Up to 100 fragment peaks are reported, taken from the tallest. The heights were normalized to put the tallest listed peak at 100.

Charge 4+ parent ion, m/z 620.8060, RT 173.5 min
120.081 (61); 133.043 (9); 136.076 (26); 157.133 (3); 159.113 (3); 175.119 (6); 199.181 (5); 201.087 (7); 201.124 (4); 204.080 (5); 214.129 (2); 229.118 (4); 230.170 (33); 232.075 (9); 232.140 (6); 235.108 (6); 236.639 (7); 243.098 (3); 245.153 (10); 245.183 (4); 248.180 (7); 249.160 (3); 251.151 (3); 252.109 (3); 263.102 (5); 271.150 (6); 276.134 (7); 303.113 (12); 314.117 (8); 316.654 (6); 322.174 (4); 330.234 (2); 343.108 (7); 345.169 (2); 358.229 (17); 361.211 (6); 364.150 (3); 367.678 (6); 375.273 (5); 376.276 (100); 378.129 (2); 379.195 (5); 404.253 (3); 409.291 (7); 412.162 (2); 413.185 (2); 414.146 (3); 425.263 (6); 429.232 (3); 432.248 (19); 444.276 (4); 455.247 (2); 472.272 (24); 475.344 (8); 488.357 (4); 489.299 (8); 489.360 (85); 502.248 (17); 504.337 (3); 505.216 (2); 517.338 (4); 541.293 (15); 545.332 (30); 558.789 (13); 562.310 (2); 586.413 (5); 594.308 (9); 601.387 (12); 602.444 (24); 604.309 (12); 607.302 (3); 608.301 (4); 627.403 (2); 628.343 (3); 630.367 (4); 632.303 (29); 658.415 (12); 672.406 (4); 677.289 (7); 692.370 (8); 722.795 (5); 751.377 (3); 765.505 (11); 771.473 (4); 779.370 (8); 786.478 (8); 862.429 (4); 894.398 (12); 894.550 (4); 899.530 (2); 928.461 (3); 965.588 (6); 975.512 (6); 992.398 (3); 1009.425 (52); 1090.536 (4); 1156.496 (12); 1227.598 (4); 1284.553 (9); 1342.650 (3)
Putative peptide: [+229.1629]-QNC[+57.0215]FDDFQC[+57.0215]AAEYLIK[+229.1629] (0.99)
Mods: a TMT 6/10/11-plex tag on the N-terminus, carbamidomethylation on C3, carbamidomethylation on C9 and a TMT 6/10/11-plex tag on K16 | Molecular formula: C104[13C]8H168N24[15N]2O33S2 | Monoisotopic mass: 2479.1918 Da | Cleavages seen: 14 of 15 | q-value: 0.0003 | From protein: Prolyl endopeptidase (PREP, P48147) | Protein positions: 524-539 | Taxon: Homo sapiens | Measured neutral mass: 2479.195 Da | Order not fixed by the main ion series: C9-A10
Identified fragments: 376.276 = y1; 489.360 = y2; 245.183 = y2^2; 602.444 = y3; 765.505 = y4; 894.550 = y5; 965.588 = y6; 358.229 = b1; 472.272 = b2; 632.303 = b3; 779.370 = b4; 894.398 = b5; 1009.425 = b6; 1156.496 = b7; 1284.553 = b8; 455.247 = b2-NH3; 992.398 = b6-NH3; 330.234 = a1; 444.276 = a2; 604.309 = a3; 751.377 = a4; 201.087 = internal-AE; 204.080 = internal-C[+57.0215]A-CO; 232.075 = internal-C[+57.0215]A; 235.108 = internal-FD-CO; 263.102 = internal-FD; 276.134 = internal-FQ; 303.113 = internal-C[+57.0215]AA; 364.150 = internal-AEY; 378.129 = internal-FDD; 120.081 = F immonium; 133.043 = C(cam) immonium; 136.076 = Y immonium; 230.170 = whole tag

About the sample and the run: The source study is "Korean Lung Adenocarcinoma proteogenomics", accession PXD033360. Taxon: Homo sapiens. The peptides come from proteins digested with trypsin. Tandem mass spectra were obtained on Q Exactive by means of HCD fragmentation.